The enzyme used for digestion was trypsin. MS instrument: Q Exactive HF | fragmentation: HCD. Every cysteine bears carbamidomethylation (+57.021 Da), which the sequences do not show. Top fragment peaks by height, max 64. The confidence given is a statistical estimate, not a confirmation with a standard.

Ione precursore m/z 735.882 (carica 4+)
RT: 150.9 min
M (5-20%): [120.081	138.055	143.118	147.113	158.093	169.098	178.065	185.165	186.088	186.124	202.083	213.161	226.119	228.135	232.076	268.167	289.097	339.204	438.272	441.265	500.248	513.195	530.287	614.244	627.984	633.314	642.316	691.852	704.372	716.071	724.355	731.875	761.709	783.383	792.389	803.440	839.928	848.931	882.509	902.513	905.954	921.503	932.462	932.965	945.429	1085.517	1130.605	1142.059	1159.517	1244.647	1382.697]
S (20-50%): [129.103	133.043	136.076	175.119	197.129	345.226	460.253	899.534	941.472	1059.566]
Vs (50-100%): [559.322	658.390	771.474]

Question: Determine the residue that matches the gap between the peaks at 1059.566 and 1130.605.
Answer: A difference of 71.039 is observed; it matches alanine (A), residue mass 71.037.

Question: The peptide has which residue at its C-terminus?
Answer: Arginine (R).

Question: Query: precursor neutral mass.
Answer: Subtract 1.00728 from the m/z and multiply the result by 4: 2939.499 Da.

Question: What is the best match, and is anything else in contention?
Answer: EGTDQTQGKPQLVSNINACQLVVDAVR, probability 99%

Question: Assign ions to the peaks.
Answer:
- y1, 175.12
- y3, 345.23
- y4, 460.25
- y5, 559.32
- y6, 658.39
- y7, 771.47
- y8, 899.53
- y9, 1059.57
- y9++, 530.29
- y10, 1130.61
- y11, 1244.65
- b9, 945.43
- b12++, 642.32
- b13, 1382.70
- b13++, 691.85
- b15++, 792.39
- b16++, 848.93
- b17++, 905.95
- b18++, 941.47
- b20++, 1085.52
- b21++, 1142.06
- y1-NH3, 158.09
- y8-NH3, 882.51
- y8-H2O++, 441.27
- b5-H2O, 513.20
- b6-H2O, 614.24
- b12-H2O++, 633.31
- b15-H2O++, 783.38
- b16-H2O++, 839.93
- b18-H2O++, 932.46
- b18-NH3++, 932.97
- LV-CO internal, 185.17
- QG internal, 186.09
- GK internal, 186.12
- SN internal, 202.08
- LV internal, 213.16
- PQ internal, 226.12
- NI internal, 228.14
- AC internal, 232.08
- CQ internal, 289.10
- PQL internal, 339.20
- PQLV internal, 438.27
- imm. C(cam), 133.04